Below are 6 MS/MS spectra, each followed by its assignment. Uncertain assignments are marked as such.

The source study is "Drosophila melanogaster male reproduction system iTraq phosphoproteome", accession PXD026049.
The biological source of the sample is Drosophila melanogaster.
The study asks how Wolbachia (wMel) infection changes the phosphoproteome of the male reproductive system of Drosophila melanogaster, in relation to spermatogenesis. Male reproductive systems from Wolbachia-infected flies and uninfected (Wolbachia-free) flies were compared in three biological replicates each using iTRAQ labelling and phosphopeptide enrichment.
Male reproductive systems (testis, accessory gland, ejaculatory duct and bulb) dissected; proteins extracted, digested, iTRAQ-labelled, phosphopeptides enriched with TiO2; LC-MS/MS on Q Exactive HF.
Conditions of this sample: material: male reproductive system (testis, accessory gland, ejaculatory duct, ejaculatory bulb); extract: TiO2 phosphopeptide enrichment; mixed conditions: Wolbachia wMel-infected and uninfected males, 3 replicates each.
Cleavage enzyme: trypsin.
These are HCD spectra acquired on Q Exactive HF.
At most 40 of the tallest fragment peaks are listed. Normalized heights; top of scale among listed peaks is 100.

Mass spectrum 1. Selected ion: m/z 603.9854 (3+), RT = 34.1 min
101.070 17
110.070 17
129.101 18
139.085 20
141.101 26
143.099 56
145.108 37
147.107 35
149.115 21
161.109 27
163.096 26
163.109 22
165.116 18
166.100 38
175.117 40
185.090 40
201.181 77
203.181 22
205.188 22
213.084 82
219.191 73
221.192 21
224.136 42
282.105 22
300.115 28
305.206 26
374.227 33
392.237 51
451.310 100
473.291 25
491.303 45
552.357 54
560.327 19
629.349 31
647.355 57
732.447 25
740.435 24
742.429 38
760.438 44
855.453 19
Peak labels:
- 451.31: y1
- 552.36: y2
- 740.44: y4
- 855.45: y5
- 392.24: b1
- 491.30: b2
- 473.29: b2-H2O
- 560.33: b3-H3PO4
- 647.36: b4-H3PO4
- 760.44: b5-H3PO4
- 282.11: internal PDS-H2O
- 300.12: internal PDS
- 305.21: cleaved tag
Ranking:
- [+304.2054]-SVS[+79.9663]SLPDSTTK[+304.2054] (prob. 0.55)
- [+304.2054]-SVSS[+79.9663]LPDSTTK[+304.2054] (prob. 0.45)
Positional isomers that this scan does not fully resolve.

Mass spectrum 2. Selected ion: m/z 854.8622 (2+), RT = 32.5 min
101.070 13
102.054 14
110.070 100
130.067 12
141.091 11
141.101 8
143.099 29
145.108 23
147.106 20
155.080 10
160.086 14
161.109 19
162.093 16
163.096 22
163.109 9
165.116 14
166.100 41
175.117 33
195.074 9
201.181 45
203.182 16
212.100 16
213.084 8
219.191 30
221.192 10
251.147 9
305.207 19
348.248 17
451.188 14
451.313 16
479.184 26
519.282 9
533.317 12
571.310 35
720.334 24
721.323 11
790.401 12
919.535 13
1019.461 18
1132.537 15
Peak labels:
- 175.12: y1
- 519.28: y5
- 790.40: y8
- 1019.46: y10
- 1132.54: y11
- 213.08: b2-H3PO4
- 479.18: b4-H3PO4
- 102.05: immonium E
- 110.07: immonium H
Ranking:
- [+42.0106]-S[+79.9663]TEHLNDAAESVSAR (prob. 0.85)
- [+42.0106]-ST[+79.9663]EHLNDAAESVSAR (prob. 0.05)
Positional isomers that this scan does not fully resolve.
Order not shown by the fragments: S1-H4, N6-D7, A8-E10, S11-A14

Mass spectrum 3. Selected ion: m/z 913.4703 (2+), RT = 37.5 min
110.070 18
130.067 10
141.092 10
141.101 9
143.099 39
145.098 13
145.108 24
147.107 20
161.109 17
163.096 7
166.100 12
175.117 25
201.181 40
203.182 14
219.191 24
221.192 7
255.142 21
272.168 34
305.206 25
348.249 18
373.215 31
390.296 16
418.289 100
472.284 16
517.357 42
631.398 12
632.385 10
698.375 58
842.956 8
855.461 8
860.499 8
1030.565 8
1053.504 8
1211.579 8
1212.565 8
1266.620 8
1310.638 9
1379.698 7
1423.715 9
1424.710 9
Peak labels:
- 175.12: y1
- 272.17: y2
- 373.22: y3
- 472.28: y4
- 698.38: y6
- 418.29: b1
- 517.36: b2
- 631.40: b3
- 860.50: b6
- 255.14: y2-NH3
- 1211.58: y12-H3PO4
- 1310.64: y13-H3PO4
- 1030.57: b8-H3PO4
- 390.30: a1
Ranking:
- [+304.2054]-LVNSAATS[+79.9663]PEVTPR (prob. 0.90)
- [+304.2054]-LVNSAAT[+79.9663]SPEVTPR (prob. 0.05)
Positional isomers that this scan does not fully resolve.
Order not shown by the fragments: S4-A6, T7-S8, P9-E10

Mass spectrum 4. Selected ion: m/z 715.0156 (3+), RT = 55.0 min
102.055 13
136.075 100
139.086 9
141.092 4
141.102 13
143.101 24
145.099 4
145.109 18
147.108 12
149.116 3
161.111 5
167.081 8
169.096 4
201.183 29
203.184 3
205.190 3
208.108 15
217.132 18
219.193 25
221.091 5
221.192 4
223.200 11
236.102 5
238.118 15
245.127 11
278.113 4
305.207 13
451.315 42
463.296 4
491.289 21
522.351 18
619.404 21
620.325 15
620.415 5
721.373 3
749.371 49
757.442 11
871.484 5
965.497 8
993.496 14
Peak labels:
- 451.32: y1
- 522.35: y2
- 619.40: y3
- 491.29: b1
- 620.33: b2
- 749.37: b3
- 993.50: b5
- 463.30: a1
- 721.37: a3
- 965.50: a5
- 141.10: internal PA-CO
- 169.10: internal PA
- 217.13: internal PF-CO
- 221.09: internal YG
- 245.13: internal PF
- 278.11: internal YGG
- 102.06: immonium E
- 136.08: immonium Y
Ranking:
- [+304.2054]-WEEPFYGGSS[+79.9663]PAK[+304.2054] (prob. 0.80)
- [+304.2054]-WEEPFYGGS[+79.9663]SPAK[+304.2054] (prob. 0.15)
Positional isomers that this scan does not fully resolve.

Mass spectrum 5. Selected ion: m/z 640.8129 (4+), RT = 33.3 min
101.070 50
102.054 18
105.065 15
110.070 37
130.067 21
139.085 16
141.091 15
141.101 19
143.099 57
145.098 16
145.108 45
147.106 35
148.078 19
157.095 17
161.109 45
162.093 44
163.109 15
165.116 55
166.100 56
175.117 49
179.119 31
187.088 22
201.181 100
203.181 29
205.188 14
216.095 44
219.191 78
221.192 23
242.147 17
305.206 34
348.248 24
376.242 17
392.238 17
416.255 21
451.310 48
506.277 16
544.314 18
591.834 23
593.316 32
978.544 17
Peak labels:
- 175.12: y1
- 416.26: y3
- 544.31: y4
- 392.24: b1
- 506.28: b2
- 593.32: b3
- 101.07: immonium Q
- 102.05: immonium E
Ranking:
- [+304.2054]-SNSLS[+79.9663]QSQSQSQEQLQLQR (prob. 0.55)
- [+304.2054]-SNS[+79.9663]LSQSQSQSQEQLQLQR (prob. 0.10)
- [+304.2054]-SNSLSQS[+79.9663]QSQSQEQLQLQR (prob. 0.10)
- [+304.2054]-SNSLSQSQS[+79.9663]QSQEQLQLQR (prob. 0.05)
Positional isomers that this scan does not fully resolve.

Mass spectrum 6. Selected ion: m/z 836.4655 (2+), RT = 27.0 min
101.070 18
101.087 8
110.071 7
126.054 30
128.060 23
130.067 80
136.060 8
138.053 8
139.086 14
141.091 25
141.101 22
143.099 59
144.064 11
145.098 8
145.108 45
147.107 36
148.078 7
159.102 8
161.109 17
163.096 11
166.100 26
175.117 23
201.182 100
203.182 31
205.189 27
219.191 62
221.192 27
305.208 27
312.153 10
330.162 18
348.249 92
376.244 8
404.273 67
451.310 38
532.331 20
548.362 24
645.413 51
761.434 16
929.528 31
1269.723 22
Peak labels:
- 451.31: y1
- 548.36: y2
- 645.41: y3
- 404.27: b1
- 532.33: b2
- 761.43: b4
- 929.53: b6-H3PO4
- 101.07: immonium Q
- 305.21: cleaved tag
Ranking:
- [+304.2054]-VQTQVS[+79.9663]PPK[+304.2054] (prob. 0.99)
Order not shown by the fragments: T3-Q4, V5-S6